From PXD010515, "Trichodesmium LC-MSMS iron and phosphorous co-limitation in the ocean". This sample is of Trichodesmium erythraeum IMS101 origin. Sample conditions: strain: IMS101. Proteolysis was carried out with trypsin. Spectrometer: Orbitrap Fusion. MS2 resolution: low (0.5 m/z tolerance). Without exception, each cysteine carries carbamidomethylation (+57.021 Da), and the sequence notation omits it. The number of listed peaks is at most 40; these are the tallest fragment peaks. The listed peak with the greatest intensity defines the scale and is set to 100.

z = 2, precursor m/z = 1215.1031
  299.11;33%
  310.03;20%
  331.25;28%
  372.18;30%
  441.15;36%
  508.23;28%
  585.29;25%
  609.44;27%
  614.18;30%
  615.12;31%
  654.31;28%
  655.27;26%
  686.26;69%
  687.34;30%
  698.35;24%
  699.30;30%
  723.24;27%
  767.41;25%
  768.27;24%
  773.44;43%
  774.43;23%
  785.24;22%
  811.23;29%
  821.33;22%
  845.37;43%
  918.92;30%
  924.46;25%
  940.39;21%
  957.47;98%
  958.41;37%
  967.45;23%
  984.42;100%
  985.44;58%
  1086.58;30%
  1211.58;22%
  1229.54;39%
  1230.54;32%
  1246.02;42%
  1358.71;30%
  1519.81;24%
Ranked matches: {"IATEATELEIESGTPNSPEEIAK": 0.90}
Monoisotopic mass: 2428.1857 Da | Precursor mass error: +2.4 ppm | Explained intensity: 44% | Backbone bonds with an ion: 6 of 22 | Taxon: Trichodesmium erythraeum
Peak annotations:
984.42	y9
686.26	y6
985.44	y9 M+1
773.44	y7
1229.54	y12
1230.54	y12 M+1
615.12	y12^2
687.34	y6 M+1
1358.71	y13
811.23	b8-H2O
331.25	y3
698.35	b7-H2O
774.43	y7 M+1
967.45	y9-NH3
1211.58	y12-H2O
940.39	b9-H2O